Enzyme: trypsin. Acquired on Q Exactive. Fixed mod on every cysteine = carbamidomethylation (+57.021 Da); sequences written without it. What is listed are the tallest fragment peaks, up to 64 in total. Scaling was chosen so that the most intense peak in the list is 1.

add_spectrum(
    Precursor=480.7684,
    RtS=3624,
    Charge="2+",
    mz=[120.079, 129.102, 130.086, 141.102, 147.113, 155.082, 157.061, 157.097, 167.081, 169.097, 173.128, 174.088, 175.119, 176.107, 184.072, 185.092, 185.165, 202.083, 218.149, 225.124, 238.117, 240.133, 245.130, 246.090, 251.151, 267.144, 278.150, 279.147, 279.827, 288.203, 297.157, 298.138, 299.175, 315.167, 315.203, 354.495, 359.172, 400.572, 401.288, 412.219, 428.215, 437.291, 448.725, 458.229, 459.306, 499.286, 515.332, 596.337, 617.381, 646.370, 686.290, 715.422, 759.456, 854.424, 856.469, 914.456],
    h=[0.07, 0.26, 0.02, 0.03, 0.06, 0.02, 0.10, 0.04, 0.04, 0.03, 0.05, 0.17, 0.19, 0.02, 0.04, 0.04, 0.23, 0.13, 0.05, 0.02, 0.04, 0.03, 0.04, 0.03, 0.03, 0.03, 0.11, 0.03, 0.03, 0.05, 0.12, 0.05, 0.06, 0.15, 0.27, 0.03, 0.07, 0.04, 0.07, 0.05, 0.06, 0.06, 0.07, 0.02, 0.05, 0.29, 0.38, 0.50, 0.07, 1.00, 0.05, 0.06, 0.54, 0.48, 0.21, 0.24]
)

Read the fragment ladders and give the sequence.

Precursor m/z = 480.7684, charge = 2+, neutral mass = 959.522 Da.

Starting from water plus a proton (19.018), the y series reads from the C-terminus:
y1 175.119: +156.101 = R
y2 288.203: +113.084 = L/I
y3 401.288: +113.085 = L/I
y4 515.332: +114.044 = N
y5 646.370: +131.038 = M
y6 759.456: +113.086 = L/I
From the last y ion to the whole peptide (MH+): 201.07 = a gap that fits N + S (order open)

b ladder (N-terminus first), start = proton (1.007):
b2 202.083: +201.076 = a gap that fits N + S (order open)
b3 315.167: +113.084 = L/I

Sequence with mass gaps: [201.076]LMNLLR. Any L could be I.

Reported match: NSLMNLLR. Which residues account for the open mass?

- NS: calculated 201.075, observed 201.076
The whole peptide comes to 959.522 Da, against 959.522 measured.

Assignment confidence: almost certain, 99%
Peak annotations: a2 = 174.088; y1 = 175.119; b2-H2O = 184.072; b2 = 202.083; LM internal = 245.130; MN internal = 246.090; y2 = 288.203; b3-H2O = 297.157; b3-NH3 = 298.138; b3 = 315.167; y3 = 401.288; y4 = 515.332; y5 = 646.370; y6 = 759.456